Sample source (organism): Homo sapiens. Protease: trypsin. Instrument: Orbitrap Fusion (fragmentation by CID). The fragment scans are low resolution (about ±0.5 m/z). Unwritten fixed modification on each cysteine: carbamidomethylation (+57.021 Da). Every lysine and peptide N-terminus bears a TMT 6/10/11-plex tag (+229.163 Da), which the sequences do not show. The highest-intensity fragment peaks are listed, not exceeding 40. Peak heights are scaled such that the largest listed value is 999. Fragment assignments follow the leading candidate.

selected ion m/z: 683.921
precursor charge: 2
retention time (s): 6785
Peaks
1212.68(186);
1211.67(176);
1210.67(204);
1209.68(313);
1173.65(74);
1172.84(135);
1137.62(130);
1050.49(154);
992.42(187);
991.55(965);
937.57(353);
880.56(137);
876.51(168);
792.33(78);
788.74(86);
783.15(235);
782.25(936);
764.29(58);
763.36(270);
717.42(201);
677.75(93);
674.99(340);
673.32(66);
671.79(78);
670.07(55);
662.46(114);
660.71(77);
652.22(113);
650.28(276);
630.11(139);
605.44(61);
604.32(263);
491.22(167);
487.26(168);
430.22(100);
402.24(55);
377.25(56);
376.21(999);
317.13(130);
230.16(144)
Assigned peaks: y1 +K = 376.21, y2 +D = 491.22, y3 +L = 604.32, y4 +L = 717.42, y5 +Y = 880.56, y6 +G = 937.57, y7 +L = 1050.49, b1 +S = 317.13, b2 +L = 430.22, b3 +G = 487.26, b4 +Y = 650.28, b5 +L = 763.36, b6 +L = 876.51, b7 +D = 991.55, a2 = 402.24, precursor-H2O++ = 674.99, y1 iso1 = 377.25, y3 iso1 = 605.44, b5 iso1 = 764.29, b7 iso1 = 992.42
Match: SLGYLLDK (prob. 0.99)
Mods: only the fixed ones
Molecular formula: C58[13C]8H109N11[15N]2O17
Calculated monoisotopic mass: 1365.8273 Da
Matched intensity: 60%
Cleavages seen: 7 of 7
From protein: Sodium/hydrogen exchanger 1 (SLC9A1, P19634)
Position in protein: 464-471
Organism: Homo sapiens
Observed mass: 1365.827 Da
Peptide ends: one end was not made by the enzyme